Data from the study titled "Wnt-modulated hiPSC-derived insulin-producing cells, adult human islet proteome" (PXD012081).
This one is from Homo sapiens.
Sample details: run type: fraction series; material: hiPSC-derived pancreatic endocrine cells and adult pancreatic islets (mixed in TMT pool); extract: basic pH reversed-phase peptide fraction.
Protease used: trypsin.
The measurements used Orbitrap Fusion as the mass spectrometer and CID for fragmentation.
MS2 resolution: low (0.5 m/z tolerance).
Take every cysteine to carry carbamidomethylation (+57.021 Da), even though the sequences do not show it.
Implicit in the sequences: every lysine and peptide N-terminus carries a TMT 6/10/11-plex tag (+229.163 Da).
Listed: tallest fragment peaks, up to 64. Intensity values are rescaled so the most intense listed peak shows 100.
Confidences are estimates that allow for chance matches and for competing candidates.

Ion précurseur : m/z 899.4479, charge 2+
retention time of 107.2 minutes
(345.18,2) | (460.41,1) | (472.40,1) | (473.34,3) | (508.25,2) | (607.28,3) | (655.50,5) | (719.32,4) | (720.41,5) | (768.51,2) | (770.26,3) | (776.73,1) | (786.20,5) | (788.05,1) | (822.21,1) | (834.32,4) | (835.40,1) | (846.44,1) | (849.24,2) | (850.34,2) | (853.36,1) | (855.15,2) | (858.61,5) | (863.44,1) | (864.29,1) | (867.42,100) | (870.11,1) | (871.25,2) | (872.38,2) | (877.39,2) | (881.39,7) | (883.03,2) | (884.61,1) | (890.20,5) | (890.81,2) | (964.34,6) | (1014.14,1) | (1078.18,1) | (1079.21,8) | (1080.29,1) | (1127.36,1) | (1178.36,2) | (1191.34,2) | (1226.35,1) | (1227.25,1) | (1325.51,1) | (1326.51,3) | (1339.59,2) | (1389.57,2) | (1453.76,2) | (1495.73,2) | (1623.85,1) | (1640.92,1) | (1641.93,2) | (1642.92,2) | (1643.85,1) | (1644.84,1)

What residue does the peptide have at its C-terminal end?
The residue is arginine (R).

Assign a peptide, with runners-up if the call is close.
DYVIEDDVNM(+15.99)AIR
Confidence: very high

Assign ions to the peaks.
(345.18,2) b_1 | (460.41,1) none | (472.40,1) none | (473.34,3) none | (508.25,2) none | (607.28,3) b_3 | (655.50,5) none | (719.32,4) y_6 | (720.41,5) b_4 | (768.51,2) none | (770.26,3) none | (776.73,1) none | (786.20,5) none | (788.05,1) none | (822.21,1) none | (834.32,4) y_7 | (835.40,1) y_7 iso1 | (846.44,1) none | (849.24,2) b_5 | (850.34,2) none | (853.36,1) none | (855.15,2) none | (858.61,5) none | (863.44,1) none | (864.29,1) none | (867.42,100) none | (870.11,1) none | (871.25,2) none | (872.38,2) none | (877.39,2) none | (881.39,7) none | (883.03,2) none | (884.61,1) none | (890.20,5) none | (890.81,2) none | (964.34,6) b_6 | (1014.14,1) none | (1078.18,1) none | (1079.21,8) b_7 | (1080.29,1) b_7 iso1 | (1127.36,1) none | (1178.36,2) none | (1191.34,2) y_10 | (1226.35,1) none | (1227.25,1) none | (1325.51,1) none | (1326.51,3) none | (1339.59,2) none | (1389.57,2) none | (1453.76,2) none | (1495.73,2) none | (1623.85,1) none | (1640.92,1) none | (1641.93,2) none | (1642.92,2) none | (1643.85,1) none | (1644.84,1) none